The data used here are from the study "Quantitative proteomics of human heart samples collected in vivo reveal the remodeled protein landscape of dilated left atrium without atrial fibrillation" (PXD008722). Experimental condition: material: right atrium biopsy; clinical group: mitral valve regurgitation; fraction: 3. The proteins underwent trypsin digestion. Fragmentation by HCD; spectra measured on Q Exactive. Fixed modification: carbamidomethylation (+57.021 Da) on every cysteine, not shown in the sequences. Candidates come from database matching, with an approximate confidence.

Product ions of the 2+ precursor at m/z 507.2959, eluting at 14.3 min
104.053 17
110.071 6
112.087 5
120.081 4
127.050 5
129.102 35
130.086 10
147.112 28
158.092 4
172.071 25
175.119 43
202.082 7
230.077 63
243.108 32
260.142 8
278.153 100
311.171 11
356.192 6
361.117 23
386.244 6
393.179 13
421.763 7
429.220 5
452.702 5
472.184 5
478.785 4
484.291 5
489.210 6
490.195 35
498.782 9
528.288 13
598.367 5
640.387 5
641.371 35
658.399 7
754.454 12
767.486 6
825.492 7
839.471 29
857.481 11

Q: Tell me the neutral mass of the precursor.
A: It is 1012.577 Da, since (m/z − 1.00728) × 2 gives that value.

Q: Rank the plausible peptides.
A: GNAILVRDR 99%

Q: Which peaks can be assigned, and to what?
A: {"175.119": "y1", "658.399": "y5", "386.244": "y6^2+", "421.763": "y7^2+", "478.785": "y8^2+", "172.071": "b2", "243.108": "b3", "356.192": "b4", "839.471": "b8", "158.092": "y1-17", "429.220": "y3-17", "528.288": "y4-17", "640.387": "y5-18", "641.371": "y5-17", "754.454": "y6-17", "825.492": "y7-17", "498.782": "precursor-17^2+", "484.291": "int. LVRD", "112.087": "immonium R-17"}

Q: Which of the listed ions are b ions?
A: b2, b3, b4 and b8.